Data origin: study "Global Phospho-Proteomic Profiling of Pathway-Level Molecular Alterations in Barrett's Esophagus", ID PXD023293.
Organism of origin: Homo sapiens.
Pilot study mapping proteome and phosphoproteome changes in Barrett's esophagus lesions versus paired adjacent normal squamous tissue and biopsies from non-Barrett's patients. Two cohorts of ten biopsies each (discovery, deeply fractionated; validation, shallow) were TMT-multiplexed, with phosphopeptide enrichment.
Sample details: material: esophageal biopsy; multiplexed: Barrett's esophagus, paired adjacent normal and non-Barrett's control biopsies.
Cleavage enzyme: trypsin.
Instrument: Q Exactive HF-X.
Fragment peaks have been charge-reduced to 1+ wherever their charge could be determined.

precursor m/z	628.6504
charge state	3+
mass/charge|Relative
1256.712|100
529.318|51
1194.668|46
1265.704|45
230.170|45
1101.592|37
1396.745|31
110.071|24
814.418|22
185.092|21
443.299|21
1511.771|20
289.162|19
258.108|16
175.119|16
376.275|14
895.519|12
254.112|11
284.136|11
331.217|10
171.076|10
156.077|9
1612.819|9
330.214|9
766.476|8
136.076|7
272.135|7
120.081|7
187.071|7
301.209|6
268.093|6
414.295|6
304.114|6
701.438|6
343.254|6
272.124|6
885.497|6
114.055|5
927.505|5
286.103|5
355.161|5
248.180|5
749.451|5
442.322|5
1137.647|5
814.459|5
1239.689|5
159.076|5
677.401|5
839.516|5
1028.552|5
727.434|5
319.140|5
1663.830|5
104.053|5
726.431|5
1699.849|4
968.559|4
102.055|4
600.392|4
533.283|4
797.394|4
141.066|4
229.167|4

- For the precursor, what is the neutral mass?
  Mass (neutral) 1882.929 Da, computed as (m/z − 1.00728) × 3.

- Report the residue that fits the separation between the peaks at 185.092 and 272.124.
  The step is 87.032; serine (S) has residue mass 87.032 and matches it.

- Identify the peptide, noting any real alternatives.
  [+42.0106]-AASTDMAGLEESFRK[+229.1629] (0.99)

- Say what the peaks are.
  y1: 376.28
y4: 766.48
y5: 895.52
y7: 1137.65
y8: 1194.67
y9: 1265.70
y10: 1396.75
y11: 1511.77
y12: 1612.82
y13: 1699.85
b1: 114.06
b2: 185.09
b3: 272.12
y4-17: 749.45
b3-18: 254.11
b4-18: 355.16
STD-18 internal: 286.10
STD internal: 304.11
immonium E: 102.06
immonium M: 104.05
immonium F: 120.08
tag ion: 230.17

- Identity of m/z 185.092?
  m/z 185.092, ion b2, the first 2 residues (AA), charge 1+.